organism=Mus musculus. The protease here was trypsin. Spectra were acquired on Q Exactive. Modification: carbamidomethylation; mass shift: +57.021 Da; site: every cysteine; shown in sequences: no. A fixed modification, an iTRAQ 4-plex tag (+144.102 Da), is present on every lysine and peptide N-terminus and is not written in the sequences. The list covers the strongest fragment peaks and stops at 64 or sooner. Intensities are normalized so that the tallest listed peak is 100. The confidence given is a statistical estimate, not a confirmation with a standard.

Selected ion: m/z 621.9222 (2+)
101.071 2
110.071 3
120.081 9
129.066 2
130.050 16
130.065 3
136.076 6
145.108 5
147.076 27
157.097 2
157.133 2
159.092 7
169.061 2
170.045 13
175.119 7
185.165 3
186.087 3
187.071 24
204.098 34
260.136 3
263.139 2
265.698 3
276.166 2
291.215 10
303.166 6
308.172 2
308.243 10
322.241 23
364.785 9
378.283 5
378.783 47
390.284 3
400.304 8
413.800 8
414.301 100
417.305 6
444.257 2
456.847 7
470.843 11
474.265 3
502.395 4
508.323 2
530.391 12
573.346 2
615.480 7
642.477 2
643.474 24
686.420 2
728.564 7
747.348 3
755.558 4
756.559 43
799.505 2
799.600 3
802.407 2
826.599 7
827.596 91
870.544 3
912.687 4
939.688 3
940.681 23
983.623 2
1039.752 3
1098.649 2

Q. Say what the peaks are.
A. y1 at 147.076 | y2 at 204.098 | y3 at 303.166 | b1 at 417.305 | b2 at 530.391 | b3 at 643.474 | b4 at 756.559 | b4(2+) at 378.783 | b5 at 827.596 | b5(2+) at 414.301 | b6 at 940.681 | b6(2+) at 470.843 | b7 at 1039.752 | y1-H2O at 129.066 | y1-NH3 at 130.050 | y2-H2O at 186.087 | y2-NH3 at 187.071 | a2 at 502.395 | a3 at 615.480 | a4 at 728.564 | a5 at 799.600 | a6 at 912.687 | int(VG) at 157.097 | Imm-Q at 101.071 | whole tag at 145.108

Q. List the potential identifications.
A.
- KLLLAIVGQ 0.99

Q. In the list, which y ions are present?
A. y1, y2 and y3.

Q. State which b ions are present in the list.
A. b1, b2, b3, b4, b5, b6 and b7.

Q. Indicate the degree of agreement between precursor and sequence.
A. The expected m/z is 621.9230, making the error -1.3 ppm.

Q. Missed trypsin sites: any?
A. 1 missed, following K1.